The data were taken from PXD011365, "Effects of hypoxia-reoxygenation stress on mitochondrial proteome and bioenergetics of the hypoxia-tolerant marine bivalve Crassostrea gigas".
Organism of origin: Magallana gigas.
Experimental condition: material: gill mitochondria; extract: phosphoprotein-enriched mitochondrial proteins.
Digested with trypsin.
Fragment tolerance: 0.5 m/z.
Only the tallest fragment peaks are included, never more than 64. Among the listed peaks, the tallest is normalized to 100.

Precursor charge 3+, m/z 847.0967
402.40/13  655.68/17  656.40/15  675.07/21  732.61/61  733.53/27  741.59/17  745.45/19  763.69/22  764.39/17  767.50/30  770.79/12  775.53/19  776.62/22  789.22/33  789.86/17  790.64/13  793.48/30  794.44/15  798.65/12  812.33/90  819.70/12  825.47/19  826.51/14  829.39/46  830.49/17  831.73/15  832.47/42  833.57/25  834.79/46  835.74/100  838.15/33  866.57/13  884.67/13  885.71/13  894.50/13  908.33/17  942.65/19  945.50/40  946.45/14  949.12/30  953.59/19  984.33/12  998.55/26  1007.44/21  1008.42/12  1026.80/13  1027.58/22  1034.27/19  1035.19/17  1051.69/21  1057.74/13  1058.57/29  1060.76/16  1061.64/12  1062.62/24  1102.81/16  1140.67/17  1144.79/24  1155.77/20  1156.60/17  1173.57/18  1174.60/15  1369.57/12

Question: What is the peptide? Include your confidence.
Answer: QTGEKVTEDQLHDILSEVDLNR
Conf.: very likely, 90%

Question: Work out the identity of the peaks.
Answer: 402.40 y3, 675.07 b12-H2O^2 or b18^3, 732.61 b13-H2O^2, 741.59 b13^2, 745.45 y6, 776.62 y13^2, 789.22 b21^3 or b14-H2O^2, 832.47 y7, 833.57 y7+i, 945.50 y8, 946.45 y8+i, 949.12 y16^2, 953.59 b17-H2O^2, 998.55 y17^2, 1058.57 y9, 1062.62 y18^2, 1155.77 y20^2, 1173.57 y10, 1174.60 y10+i

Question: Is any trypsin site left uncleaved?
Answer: 1, after K5.